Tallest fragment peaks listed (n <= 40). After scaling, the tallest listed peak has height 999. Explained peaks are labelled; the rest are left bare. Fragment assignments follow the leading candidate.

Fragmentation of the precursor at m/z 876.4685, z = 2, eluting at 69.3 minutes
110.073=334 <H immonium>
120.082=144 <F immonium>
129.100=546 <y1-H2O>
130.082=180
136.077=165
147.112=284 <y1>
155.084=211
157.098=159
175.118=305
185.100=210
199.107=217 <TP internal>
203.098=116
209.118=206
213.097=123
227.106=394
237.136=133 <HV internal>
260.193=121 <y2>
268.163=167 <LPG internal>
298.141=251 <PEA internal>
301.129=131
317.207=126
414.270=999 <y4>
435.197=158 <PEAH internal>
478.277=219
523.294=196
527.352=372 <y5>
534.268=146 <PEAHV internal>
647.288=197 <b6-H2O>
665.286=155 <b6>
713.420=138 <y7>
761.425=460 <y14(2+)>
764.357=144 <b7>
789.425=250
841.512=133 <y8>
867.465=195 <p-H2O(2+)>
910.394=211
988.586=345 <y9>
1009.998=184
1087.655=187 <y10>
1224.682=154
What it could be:
#1 ETPEAHVFKADLPGLK (99%)
Molecular formula: C80H126N20O24
Calculated mass: 1750.9254 Da
Error: -1.7 ppm
Matched intensity: 62%
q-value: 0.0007
Residues whose order the peaks leave open: E1-T2, P3-H6, A10-D11, P13-G14

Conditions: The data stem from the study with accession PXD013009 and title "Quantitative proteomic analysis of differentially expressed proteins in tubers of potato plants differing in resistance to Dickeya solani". Sample from Solanum tuberosum. Conditions of this sample: material: tuber tissue. Digest: trypsin. Spectra from Q Exactive.